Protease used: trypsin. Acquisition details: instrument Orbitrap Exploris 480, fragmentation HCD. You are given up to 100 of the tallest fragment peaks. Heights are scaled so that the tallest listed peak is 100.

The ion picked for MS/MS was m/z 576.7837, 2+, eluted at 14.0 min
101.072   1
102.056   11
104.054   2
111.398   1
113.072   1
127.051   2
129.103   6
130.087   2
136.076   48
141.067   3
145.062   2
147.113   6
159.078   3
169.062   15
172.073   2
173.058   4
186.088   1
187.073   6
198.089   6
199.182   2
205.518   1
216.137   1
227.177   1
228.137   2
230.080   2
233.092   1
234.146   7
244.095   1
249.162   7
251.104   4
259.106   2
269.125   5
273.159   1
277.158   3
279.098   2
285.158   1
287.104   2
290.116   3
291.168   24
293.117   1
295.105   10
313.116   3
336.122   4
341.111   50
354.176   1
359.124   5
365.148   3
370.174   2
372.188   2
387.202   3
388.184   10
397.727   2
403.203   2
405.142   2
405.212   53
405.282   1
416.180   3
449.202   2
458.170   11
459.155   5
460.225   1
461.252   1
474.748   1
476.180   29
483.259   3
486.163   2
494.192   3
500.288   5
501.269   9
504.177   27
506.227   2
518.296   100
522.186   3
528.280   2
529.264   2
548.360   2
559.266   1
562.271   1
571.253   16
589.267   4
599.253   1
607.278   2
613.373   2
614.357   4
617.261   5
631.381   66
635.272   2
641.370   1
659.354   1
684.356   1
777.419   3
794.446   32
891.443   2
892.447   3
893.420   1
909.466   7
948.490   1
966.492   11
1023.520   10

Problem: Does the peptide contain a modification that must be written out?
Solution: No modification to report.

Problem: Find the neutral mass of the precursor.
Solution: It comes to 1151.553 Da, via (m/z − 1.00728) × 2.

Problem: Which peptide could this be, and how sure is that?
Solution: EGGDYIINGSK [99%]

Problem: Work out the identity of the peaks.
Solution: 147.113 = y(1), 234.146 = y(2), 291.168 = y(3), 405.212 = y(4), 518.296 = y(5), 631.381 = y(6), 794.446 = y(7), 397.727 = y(7)++, 909.466 = y(8), 966.492 = y(9), 1023.520 = y(10), 187.073 = b(2), 244.095 = b(3), 359.124 = b(4), 522.186 = b(5), 635.272 = b(6), 129.103 = y(1)-H2O, 130.087 = y(1)-NH3, 216.137 = y(2)-H2O, 273.159 = y(3)-H2O, 387.202 = y(4)-H2O, 388.184 = y(4)-NH3, 500.288 = y(5)-H2O, 501.269 = y(5)-NH3, 613.373 = y(6)-H2O, 614.357 = y(6)-NH3, 777.419 = y(7)-NH3, 892.447 = y(8)-NH3, 948.490 = y(9)-H2O, 474.748 = y(9)-H2O++, 169.062 = b(2)-H2O, 341.111 = b(4)-H2O, 504.177 = b(5)-H2O, 617.261 = b(6)-H2O, 102.056 = a(1), 159.078 = a(2), 494.192 = a(5), 607.278 = a(6), 127.051 = int(GS-H2O), 145.062 = int(GS), 172.073 = int(NG), 173.058 = int(GD), 199.182 = int(II-CO), 227.177 = int(II), 228.137 = int(IN), 230.080 = int(GGD), 249.162 = int(YI-CO), 251.104 = int(DY-CO), 259.106 = int(NGS), 277.158 = int(YI), 279.098 = int(DY), 285.158 = int(ING), 336.122 = int(GDY), 372.188 = int(INGS), 136.076 = Y immonium

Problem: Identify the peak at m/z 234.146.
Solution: m/z 234.146 is identified as y(2), representing the last 2 residues (SK), charge 1+.